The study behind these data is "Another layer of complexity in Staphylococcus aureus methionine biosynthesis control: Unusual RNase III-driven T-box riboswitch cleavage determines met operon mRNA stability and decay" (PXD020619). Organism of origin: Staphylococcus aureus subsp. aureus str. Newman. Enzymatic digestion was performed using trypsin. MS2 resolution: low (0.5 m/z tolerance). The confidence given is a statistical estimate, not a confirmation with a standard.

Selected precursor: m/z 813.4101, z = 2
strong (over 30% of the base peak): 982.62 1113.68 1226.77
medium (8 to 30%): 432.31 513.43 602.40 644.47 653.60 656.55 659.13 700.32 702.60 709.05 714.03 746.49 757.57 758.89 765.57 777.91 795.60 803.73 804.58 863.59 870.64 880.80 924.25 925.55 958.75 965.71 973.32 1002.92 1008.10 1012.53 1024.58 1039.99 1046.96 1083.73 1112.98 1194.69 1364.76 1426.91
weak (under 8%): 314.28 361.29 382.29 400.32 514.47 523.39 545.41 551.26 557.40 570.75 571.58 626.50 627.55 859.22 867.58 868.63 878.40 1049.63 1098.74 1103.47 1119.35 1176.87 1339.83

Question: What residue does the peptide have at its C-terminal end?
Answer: R (arginine).

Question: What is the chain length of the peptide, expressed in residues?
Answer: The peptide has 15 residues.

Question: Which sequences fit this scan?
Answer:
1) AQSLIMGC[Carbamidomethyl]YGIGISR (confident)

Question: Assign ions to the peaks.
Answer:
432.31 y4
545.41 y5
602.40 y6
765.57 y7
925.55 y8
982.62 y9
1113.68 y10
557.40 y10²⁺
1226.77 y11
1339.83 y12
1426.91 y13
714.03 y13²⁺
400.32 b4
513.43 b5
644.47 b6
1024.58 b9
1194.69 b11
1364.76 b13
382.29 b4-H2O
626.50 b6-H2O
804.58 p-H2O²⁺